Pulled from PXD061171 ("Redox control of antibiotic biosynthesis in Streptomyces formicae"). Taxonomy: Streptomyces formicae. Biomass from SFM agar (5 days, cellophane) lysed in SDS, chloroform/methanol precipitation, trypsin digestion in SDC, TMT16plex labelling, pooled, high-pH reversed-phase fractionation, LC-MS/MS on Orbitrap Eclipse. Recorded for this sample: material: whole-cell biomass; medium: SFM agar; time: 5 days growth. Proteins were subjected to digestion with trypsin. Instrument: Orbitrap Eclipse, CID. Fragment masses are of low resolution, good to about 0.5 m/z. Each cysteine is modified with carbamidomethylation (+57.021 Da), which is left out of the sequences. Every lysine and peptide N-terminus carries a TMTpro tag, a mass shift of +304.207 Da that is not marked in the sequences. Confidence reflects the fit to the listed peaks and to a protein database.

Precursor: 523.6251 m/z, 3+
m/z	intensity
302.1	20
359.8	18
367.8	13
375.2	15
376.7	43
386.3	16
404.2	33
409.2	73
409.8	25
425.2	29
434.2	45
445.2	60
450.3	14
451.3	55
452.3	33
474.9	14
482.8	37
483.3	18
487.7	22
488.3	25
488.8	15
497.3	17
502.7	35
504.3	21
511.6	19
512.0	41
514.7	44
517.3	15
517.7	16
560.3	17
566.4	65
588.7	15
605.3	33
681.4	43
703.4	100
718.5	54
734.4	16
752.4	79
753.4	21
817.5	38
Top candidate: AVADGVFTESLR
Assignment confidence: almost certain
Runners-up: n/a
Mods: only the fixed ones | Elemental formula: C63[13C]7H114N16[15N]2O22 | Precursor error: +0.3 ppm | Bond coverage: 5 of 11 | Protein's organism: Streptomyces formicae | Order not fixed by the main ion series: A1-G5, S10-R12
Fragment assignments:
302.1	20	unassigned
359.8	18	unassigned
367.8	13	y(6)-H2O++
375.2	15	y(3)
376.7	43	y(6)++
386.3	16	unassigned
404.2	33	unassigned
409.2	73	b(6)++
409.8	25	unassigned
425.2	29	unassigned
434.2	45	unassigned
445.2	60	unassigned
450.3	14	unassigned
451.3	55	unassigned
452.3	33	unassigned
474.9	14	unassigned
482.8	37	b(7)++
483.3	18	unassigned
487.7	22	unassigned
488.3	25	unassigned
488.8	15	unassigned
497.3	17	unassigned
502.7	35	unassigned
504.3	21	y(4)
511.6	19	unassigned
512.0	41	unassigned
514.7	44	unassigned
517.3	15	unassigned
517.7	16	p-H2O+++
560.3	17	unassigned
566.4	65	unassigned
588.7	15	unassigned
605.3	33	y(5)
681.4	43	unassigned
703.4	100	unassigned
718.5	54	b(5)
734.4	16	y(6)-H2O
752.4	79	y(6)
753.4	21	y(6) isotope
817.5	38	b(6)